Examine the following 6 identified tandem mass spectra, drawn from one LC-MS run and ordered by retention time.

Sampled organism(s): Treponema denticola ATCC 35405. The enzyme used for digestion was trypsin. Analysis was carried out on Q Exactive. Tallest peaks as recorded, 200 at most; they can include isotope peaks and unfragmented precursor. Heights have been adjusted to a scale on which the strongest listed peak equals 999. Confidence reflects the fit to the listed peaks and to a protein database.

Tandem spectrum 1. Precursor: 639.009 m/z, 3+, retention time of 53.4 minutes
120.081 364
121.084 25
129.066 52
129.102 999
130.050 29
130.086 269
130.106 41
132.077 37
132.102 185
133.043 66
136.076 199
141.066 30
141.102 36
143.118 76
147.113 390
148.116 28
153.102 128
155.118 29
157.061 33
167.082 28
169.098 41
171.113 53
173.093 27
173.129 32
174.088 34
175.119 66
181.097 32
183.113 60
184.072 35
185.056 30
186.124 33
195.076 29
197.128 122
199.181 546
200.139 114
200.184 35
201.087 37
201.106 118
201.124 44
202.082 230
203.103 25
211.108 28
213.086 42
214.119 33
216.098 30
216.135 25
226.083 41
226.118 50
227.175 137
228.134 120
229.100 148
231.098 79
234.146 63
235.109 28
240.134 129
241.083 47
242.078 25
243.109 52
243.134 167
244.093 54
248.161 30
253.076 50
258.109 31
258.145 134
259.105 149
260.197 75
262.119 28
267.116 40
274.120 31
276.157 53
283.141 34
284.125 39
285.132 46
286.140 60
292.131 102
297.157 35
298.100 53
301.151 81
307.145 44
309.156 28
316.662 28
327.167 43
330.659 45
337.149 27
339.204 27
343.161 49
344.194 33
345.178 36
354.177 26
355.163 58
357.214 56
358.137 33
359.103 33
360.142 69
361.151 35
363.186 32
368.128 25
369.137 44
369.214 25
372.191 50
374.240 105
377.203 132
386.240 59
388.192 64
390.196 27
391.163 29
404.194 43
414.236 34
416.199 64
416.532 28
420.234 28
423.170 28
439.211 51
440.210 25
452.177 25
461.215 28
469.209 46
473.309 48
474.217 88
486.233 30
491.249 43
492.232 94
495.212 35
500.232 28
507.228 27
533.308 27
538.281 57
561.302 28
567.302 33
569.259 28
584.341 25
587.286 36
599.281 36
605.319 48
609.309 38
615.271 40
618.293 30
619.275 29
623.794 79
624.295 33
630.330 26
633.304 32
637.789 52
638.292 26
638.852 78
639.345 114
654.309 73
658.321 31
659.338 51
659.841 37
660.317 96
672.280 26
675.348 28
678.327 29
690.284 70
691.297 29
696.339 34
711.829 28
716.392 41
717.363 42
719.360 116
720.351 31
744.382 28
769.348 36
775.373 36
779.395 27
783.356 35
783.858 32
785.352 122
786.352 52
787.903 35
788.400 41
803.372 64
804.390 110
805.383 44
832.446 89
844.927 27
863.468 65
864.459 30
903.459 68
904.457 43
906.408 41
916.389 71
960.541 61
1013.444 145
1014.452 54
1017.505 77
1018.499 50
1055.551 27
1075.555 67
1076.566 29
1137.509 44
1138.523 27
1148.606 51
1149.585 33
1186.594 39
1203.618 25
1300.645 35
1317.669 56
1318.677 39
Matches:
#1 LLNSGINQDKLNLDTEK: near certain
Modifications: none; Bonds covered: 14 of 16; Measured neutral mass: 1914.005 Da; Residues whose order the peaks leave open: G5-I6
Peaks accounted for:
ion	m/z
y(1)-H2O	129.102
y(1)-NH3	130.086
y(1)-H2O iso1	130.106
y(1)	147.113
y(1) iso1	148.116
a(2)	199.181
a(2) iso1	200.184
b(2)	227.175
y(2)-H2O	258.145
int NSG	259.105
y(2)	276.157
int NLD	343.161
int DKL	357.214
int NQD	358.137
int QDK	372.191
y(3)	377.203
y(4)-H2O	474.217
int NQDK	486.233
y(4)	492.232
y(9)++	538.281
y(5)	605.319
y(11)++	659.338
y(11)++ iso1	659.841
y(6)	719.360
y(13)++	744.382
y(14)-NH3++	779.395
y(14)++	787.903
y(14)++ iso1	788.400
y(7)	832.446
y(15)++	844.927
y(8)	960.541
y(9)	1075.555
y(9) iso1	1076.566
y(10)-NH3	1186.594
y(10)	1203.618
y(11)-NH3	1300.645
y(11)	1317.669
y(11) iso1	1318.677
Likely also present: KGDIFNEVNIK, charge 2, m/z 638.85; its peaks: b(2) 186.124, y(2) 260.197, b(3) 301.151, y(3) 374.240, b(4) 414.236, y(4) 473.309, b(5) 561.302, b(6) 675.348, y(6) 716.392, b(7) 804.390, y(7) 863.468, b(8) 903.459, b(9) 1017.505, y(10) 1148.606

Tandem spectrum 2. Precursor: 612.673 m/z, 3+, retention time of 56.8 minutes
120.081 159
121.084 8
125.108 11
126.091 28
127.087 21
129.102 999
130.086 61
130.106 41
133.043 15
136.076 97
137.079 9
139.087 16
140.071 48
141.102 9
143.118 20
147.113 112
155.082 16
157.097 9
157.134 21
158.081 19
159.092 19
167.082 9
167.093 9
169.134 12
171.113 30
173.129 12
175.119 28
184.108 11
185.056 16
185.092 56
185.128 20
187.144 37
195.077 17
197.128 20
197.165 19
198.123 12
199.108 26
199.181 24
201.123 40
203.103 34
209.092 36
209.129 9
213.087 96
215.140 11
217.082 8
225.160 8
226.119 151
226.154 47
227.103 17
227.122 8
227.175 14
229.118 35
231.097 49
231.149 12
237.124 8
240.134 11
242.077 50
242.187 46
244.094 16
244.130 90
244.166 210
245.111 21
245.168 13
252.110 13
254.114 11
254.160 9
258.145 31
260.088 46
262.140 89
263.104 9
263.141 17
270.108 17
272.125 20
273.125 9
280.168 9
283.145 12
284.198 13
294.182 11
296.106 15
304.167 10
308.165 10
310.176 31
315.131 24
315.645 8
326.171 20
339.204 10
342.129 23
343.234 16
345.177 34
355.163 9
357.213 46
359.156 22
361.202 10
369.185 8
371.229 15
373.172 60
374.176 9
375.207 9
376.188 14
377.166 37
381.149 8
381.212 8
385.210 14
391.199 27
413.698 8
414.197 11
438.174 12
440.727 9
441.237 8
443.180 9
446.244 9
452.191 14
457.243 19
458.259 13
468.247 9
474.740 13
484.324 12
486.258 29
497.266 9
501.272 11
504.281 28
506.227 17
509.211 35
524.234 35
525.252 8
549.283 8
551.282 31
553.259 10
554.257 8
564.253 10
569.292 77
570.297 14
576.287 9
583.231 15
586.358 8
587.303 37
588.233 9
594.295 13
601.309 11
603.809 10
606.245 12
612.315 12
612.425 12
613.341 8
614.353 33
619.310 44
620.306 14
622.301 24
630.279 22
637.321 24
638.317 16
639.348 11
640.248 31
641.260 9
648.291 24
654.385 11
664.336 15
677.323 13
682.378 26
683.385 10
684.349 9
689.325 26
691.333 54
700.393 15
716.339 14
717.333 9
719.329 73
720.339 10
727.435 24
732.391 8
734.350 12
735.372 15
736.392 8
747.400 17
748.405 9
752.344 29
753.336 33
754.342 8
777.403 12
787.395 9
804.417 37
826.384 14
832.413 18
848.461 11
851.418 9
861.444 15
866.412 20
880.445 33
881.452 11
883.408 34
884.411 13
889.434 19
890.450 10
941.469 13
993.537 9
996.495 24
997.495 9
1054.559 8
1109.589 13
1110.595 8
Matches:
#1 LKDSGLIILGHNEAMPK: very likely
Modifications: none; Bonds covered: 13 of 16; Measured neutral mass: 1834.997 Da; Residues whose order the peaks leave open: L1-K2, S4-G5, N12-E13
Peaks accounted for:
ion	m/z
y(1)-H2O	129.102
y(1)-NH3	130.086
y(1)-H2O iso1	130.106
y(1)	147.113
b(2)-NH3	225.160
y(2)-H2O	226.154
b(2)	242.187
y(2)	244.166
y(2) iso1	245.168
b(3)-H2O	339.204
b(3)	357.213
y(3)	375.207
y(7)++	413.698
y(4)	446.244
b(5)	501.272
a(6)	586.358
b(6)	614.353
y(6)	689.325
b(7)	727.435
y(7)	826.384
y(8)	883.408
y(8) iso1	884.411
y(9)	996.495
y(9) iso1	997.495

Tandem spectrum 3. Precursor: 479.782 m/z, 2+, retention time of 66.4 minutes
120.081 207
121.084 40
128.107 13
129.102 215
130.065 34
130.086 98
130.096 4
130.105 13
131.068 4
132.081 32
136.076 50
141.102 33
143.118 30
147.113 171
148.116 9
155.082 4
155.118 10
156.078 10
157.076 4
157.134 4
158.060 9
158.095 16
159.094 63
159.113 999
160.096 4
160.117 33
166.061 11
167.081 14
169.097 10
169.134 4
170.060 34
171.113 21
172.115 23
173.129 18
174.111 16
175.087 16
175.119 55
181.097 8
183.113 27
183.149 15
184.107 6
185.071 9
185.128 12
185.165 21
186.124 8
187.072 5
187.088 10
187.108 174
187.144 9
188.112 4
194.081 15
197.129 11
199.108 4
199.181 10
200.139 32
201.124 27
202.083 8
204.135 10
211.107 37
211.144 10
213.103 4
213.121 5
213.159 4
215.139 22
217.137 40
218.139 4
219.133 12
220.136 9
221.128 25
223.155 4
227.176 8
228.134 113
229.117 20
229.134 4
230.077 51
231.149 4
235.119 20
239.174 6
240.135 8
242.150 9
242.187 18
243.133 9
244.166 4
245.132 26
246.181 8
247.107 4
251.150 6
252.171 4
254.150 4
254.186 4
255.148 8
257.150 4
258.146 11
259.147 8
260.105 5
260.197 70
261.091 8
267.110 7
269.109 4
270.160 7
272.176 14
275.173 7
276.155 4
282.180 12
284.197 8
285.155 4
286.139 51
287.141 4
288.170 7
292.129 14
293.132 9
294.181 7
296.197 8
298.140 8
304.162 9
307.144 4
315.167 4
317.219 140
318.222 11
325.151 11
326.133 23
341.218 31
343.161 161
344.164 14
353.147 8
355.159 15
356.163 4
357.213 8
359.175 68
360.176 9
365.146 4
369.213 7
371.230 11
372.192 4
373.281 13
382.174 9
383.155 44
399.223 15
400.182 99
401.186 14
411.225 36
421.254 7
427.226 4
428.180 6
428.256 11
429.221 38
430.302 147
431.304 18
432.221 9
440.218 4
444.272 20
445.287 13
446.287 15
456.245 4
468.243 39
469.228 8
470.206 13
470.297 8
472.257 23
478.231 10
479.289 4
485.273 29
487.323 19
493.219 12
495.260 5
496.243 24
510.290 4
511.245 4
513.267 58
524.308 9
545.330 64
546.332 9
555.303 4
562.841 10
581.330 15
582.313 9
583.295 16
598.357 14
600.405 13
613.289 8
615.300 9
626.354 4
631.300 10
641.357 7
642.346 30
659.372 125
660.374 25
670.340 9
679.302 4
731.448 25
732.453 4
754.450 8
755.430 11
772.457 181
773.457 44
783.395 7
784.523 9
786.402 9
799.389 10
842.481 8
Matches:
#1 SVLNDLGIK: near certain
Modifications: none; Bonds covered: 7 of 8; Measured neutral mass: 957.549 Da; Residues whose order the peaks leave open: S1-V2
Peaks accounted for:
ion	m/z
y(1)-H2O	129.102
y(1)-NH3	130.086
int LG-CO	143.118
y(1)	147.113
y(1) iso1	148.116
a(2)	159.113
a(2) iso1	160.117
b(2)-H2O	169.097
int LG	171.113
int VL-CO	185.165
b(2)	187.108
b(2) iso1	188.112
int DL-CO	201.124
int ND-CO	202.083
int VL	213.159
int DL	229.117
int ND	230.077
y(2)-H2O	242.187
y(2)	260.197
b(3)-H2O	282.180
int LGI	284.197
int DLG	286.139
int DLG iso1	287.141
y(3)	317.219
y(3) iso1	318.222
int LND	343.161
int LND iso1	344.164
int DLGI	399.223
int NDLG	400.182
int NDLG iso1	401.186
y(4)	430.302
y(4) iso1	431.304
int LNDL	456.245
y(5)	545.330
y(5) iso1	546.332
y(6)-H2O	641.357
b(6)	642.346
y(6)	659.372
y(6) iso1	660.374
y(7)-H2O	754.450
y(7)-NH3	755.430
y(7)	772.457
y(7) iso1	773.457
Likely also present: VQMINLLK, charge 2, m/z 479.79; its peaks: b(2) 228.134, b(3) 359.175, y(3) 373.281, b(4) 472.257, y(4) 487.323, y(5) 600.405, y(6) 731.448

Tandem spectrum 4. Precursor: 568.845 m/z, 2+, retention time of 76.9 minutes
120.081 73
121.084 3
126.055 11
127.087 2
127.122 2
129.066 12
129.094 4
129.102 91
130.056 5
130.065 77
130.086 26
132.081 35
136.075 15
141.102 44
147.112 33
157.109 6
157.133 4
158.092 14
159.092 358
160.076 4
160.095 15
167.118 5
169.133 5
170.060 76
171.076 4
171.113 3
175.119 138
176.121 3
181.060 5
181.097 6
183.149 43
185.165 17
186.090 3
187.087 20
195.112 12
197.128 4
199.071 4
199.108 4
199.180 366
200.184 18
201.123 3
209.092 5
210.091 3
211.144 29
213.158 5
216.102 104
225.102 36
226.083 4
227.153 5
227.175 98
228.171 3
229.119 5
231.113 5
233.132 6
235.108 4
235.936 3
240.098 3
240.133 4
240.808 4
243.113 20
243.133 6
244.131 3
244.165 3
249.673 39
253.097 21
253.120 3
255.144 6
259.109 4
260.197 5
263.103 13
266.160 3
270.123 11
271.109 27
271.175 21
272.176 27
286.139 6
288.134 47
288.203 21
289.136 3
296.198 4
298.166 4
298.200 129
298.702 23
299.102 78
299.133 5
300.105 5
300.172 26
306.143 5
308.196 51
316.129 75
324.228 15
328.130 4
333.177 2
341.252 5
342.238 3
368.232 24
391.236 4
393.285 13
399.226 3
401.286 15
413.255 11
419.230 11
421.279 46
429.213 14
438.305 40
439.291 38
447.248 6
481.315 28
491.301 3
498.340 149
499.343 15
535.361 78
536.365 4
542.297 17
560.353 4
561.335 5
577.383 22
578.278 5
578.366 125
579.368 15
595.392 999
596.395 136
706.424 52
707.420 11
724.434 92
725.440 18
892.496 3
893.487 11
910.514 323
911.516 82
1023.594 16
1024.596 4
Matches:
#1 IIWEPPILR: near certain
Modifications: none; Bonds covered: 8 of 8; Measured neutral mass: 1135.675 Da; Residues whose order the peaks leave open: none
Peaks accounted for:
ion	m/z
y(1)-H2O	157.109
y(1)-NH3	158.092
W immonium	159.092
W immonium iso1	160.095
int PP-CO	167.118
y(1)	175.119
y(1) iso1	176.121
int PI-CO	183.149
int PP	195.112
a(2)	199.180
a(2) iso1	200.184
int PI	211.144
b(2)	227.175
y(4)++	249.673
y(2)-NH3	271.175
int IW-CO	272.176
int WE-CO	288.134
y(2)	288.203
int WE-CO iso1	289.136
y(5)++	298.200
y(5)++ iso1	298.702
int IW	300.172
int PPI	308.196
int WE	316.129
int PIL	324.228
y(3)	401.286
b(3)	413.255
int PPIL	421.279
int IWE	429.213
y(7)-NH3++	447.248
y(4)-NH3	481.315
y(4)	498.340
y(4) iso1	499.343
b(4)	542.297
y(5)-NH3	578.366
y(5)-NH3 iso1	579.368
y(5)	595.392
y(5) iso1	596.395
y(6)-H2O	706.424
y(6)	724.434
y(6) iso1	725.440
y(7)-H2O	892.496
y(7)-NH3	893.487
y(7)	910.514
y(7) iso1	911.516
y(8)	1023.594
y(8) iso1	1024.596

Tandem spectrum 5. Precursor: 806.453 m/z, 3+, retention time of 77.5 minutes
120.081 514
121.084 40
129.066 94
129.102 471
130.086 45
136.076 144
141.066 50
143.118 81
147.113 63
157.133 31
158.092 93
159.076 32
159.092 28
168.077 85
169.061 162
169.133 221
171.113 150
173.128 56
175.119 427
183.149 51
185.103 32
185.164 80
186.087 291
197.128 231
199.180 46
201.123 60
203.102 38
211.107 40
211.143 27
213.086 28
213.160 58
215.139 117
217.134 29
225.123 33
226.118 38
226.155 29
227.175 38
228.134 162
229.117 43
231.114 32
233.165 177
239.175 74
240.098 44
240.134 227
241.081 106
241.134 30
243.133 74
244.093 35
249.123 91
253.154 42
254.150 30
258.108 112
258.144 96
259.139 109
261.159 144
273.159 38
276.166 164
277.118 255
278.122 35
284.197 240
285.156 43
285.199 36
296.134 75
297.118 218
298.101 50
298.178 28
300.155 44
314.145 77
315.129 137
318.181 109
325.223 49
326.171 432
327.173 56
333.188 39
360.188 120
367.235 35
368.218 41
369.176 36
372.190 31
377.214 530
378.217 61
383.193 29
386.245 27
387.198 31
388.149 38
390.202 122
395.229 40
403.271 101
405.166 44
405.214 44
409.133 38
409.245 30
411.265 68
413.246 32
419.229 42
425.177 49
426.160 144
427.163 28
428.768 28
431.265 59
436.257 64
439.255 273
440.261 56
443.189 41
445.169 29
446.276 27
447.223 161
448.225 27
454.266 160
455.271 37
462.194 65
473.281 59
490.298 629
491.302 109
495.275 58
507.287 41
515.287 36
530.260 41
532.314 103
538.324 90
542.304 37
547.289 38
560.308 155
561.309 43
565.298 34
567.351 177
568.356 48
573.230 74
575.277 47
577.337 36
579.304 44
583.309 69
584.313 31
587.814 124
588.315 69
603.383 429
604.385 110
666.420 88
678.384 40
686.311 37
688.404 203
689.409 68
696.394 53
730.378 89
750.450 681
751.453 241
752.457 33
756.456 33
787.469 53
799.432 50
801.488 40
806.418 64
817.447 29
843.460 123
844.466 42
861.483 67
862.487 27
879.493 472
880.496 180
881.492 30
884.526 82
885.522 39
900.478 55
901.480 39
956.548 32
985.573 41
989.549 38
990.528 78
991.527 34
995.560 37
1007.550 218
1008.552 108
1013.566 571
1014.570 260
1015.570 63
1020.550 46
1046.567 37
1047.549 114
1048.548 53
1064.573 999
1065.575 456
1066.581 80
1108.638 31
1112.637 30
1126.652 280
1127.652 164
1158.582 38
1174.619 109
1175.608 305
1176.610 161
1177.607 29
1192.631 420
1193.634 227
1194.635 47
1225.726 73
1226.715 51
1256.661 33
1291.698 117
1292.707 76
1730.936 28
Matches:
#1 LGLFEKPVEIVQGQEFIITTR: near certain
Modifications: none; Bonds covered: 18 of 20; Measured neutral mass: 2416.337 Da; Residues whose order the peaks leave open: L1-G2, P7-V8
Peaks accounted for:
ion	m/z
F immonium	120.081
F immonium iso1	121.084
a(2)	143.118
y(1)-NH3	158.092
int PV-CO	169.133
b(2)	171.113
y(1)	175.119
int IV-CO	185.164
int QG	186.087
int PV	197.128
int II-CO	199.180
int VE-CO	201.123
int TT	203.102
int VE-H2O	211.107
int IV	213.160
int IT	215.139
int EI-H2O	225.123
int KP	226.155
int II	227.175
int VQ	228.134
int VE	229.117
int LF-CO	233.165
int QE-H2O	240.098
int EK-H2O	240.134
int EI	243.133
int FE-CO	249.123
int QE	258.108
int EK	258.144
y(2)-NH3	259.139
int LF	261.159
y(2)	276.166
int FE	277.118
int FE iso1	278.122
b(3)	284.197
int VQG	285.156
b(3) iso1	285.199
int GQE-H2O	297.118
int QGQ	314.145
int GQE	315.129
int GLF	318.181
int KPV	325.223
int PVE	326.171
int PVE iso1	327.173
y(3)-NH3	360.188
int LFE-H2O	372.190
y(3)	377.214
y(3) iso1	378.217
int LFE	390.202
a(4)	403.271
int FEK	405.214
b(4)	431.265
int PVEI	439.255
int PVEI iso1	440.261
int QGQE	443.189
int GLFE	447.223
int GLFE iso1	448.225
int EKPV	454.266
int EKPV iso1	455.271
int GQEF	462.194
y(4)	490.298
y(4) iso1	491.302
y(8)-H2O++	495.275
b(9)++	507.287
a(5)	532.314
int PVEIV	538.324
b(5)	560.308
b(5) iso1	561.309
y(10)-H2O++	587.814
y(10)-H2O++ iso1	588.315
y(5)	603.383
y(5) iso1	604.385
b(6)	688.404
b(6) iso1	689.409
y(6)	750.450
y(6) iso1	751.453
y(6) iso2	752.457
y(7)-H2O	861.483
y(7)-H2O iso1	862.487
y(7)	879.493
y(7) iso1	880.496
y(7) iso2	881.492
b(8)	884.526
b(8) iso1	885.522
a(9)	985.573
y(8)-H2O	989.549
y(8)-NH3	990.528
y(8)-NH3 iso1	991.527
b(9)-H2O	995.560
y(8)	1007.550
y(8) iso1	1008.552
b(9)	1013.566
b(9) iso1	1014.570
b(9) iso2	1015.570
y(9)-H2O	1046.567
y(9)-NH3	1047.549
y(9)-NH3 iso1	1048.548
y(9)	1064.573
y(9) iso1	1065.575
y(9) iso2	1066.581
b(10)-H2O	1108.638
b(10)	1126.652
b(10) iso1	1127.652
y(10)-H2O	1174.619
y(10)-NH3	1175.608
y(10)-NH3 iso1	1176.610
y(10)-NH3 iso2	1177.607
y(10)	1192.631
y(10) iso1	1193.634
y(10) iso2	1194.635
b(11)	1225.726
y(11)	1291.698
y(11) iso1	1292.707

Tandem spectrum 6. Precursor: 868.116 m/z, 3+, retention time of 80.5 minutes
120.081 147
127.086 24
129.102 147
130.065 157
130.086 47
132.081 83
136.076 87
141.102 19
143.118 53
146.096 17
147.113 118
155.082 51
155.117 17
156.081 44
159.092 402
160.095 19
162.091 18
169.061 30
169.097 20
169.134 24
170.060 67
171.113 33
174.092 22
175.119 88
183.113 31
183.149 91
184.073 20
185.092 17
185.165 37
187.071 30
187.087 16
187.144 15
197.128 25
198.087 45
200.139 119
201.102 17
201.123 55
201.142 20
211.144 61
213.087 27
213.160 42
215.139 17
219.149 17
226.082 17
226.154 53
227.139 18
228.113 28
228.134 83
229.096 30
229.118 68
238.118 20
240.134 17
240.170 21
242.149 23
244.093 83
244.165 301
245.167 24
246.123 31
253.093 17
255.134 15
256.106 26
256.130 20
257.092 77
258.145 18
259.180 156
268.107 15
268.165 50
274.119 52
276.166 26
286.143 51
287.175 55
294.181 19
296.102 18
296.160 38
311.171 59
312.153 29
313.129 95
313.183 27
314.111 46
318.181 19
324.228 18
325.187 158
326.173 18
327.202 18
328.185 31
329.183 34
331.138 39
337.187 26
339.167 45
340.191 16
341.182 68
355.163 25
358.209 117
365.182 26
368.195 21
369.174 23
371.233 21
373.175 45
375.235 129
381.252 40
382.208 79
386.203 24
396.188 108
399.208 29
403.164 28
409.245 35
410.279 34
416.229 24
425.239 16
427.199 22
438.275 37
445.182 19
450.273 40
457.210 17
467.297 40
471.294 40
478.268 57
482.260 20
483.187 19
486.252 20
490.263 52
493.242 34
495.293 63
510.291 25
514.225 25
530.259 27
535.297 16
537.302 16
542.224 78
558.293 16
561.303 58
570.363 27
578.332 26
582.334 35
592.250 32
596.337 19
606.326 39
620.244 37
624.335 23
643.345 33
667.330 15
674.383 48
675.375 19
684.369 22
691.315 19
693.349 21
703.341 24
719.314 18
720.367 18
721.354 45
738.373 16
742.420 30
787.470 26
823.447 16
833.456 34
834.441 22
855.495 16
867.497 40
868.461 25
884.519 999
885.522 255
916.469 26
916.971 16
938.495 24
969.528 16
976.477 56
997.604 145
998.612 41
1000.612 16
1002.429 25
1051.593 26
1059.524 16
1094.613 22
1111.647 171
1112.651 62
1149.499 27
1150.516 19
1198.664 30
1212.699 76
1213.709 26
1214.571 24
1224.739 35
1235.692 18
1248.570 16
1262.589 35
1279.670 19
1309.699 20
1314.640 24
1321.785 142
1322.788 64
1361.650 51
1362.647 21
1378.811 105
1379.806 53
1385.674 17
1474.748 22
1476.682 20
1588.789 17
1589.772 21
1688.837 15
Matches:
#1 WSGIDLVFGYDHPDLGFIVINPK: very likely
Modifications: none; Bonds covered: 10 of 22; Measured neutral mass: 2601.326 Da; Residues whose order the peaks leave open: W1-S2, I4-V7, F8-H12, P13-D14, L15-I18
Peaks accounted for:
ion	m/z
F immonium	120.081
y(1)-H2O	129.102
y(1)-NH3	130.086
Y immonium	136.076
y(1)	147.113
W immonium	159.092
W immonium iso1	160.095
y(2)-H2O	226.154
y(2)-NH3	227.139
int SGI-H2O	240.134
y(2)	244.165
y(2) iso1	245.167
a(2)	246.123
b(2)-H2O	256.106
int SGI	258.145
b(2)	274.119
b(3)-H2O	313.129
int LGF	318.181
int INP	325.187
int PDL	326.173
int VIN	327.202
int DLV	328.185
b(3)	331.138
y(3)-NH3	341.182
y(3)	358.209
int SGID	373.175
y(4)	471.294
int FGYD	483.187
int PDLGF	530.259
y(5)	570.363
int PDLGFI	643.345
y(16)++	916.469
y(16)++ iso1	916.971
y(9)	1000.612
y(11)	1212.699
y(11) iso1	1213.709